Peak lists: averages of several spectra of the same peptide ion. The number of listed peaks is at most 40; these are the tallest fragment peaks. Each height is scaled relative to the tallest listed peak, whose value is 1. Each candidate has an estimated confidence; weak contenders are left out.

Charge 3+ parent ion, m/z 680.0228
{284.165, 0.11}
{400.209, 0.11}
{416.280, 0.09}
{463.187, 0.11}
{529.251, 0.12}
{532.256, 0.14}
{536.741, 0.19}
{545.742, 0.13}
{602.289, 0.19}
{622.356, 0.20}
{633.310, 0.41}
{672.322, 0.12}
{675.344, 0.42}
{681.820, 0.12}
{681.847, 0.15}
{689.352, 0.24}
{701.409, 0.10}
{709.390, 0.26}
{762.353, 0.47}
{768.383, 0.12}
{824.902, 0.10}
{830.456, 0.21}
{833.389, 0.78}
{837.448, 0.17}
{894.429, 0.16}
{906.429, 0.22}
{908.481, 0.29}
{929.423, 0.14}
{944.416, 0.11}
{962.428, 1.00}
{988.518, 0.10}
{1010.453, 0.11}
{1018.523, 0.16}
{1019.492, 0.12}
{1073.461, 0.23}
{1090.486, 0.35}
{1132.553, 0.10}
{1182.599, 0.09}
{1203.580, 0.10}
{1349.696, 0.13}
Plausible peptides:
1) LLYNGQPAC[Carbamidomethyl]LAQSPQLHK (0.90)
Modifications: carbamidomethylation on C9; Order not fixed by the main ion series: N4-Q6, P7-L10, P14-L16, H17-K18
Assigned peaks: 284.165 y2; 622.356 y5; 709.390 y6; 837.448 y7; 908.481 y8; 1349.696 y12; 675.344 y12^2+; 824.902 y15^2+; 906.429 y16^2+; 689.352 b6; 672.322 b6-NH3; 768.383 b7-H2O; 400.209 LAQS internal; 463.187 YNGQ internal

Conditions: Sample from Zea mays. Fragmentation by CID.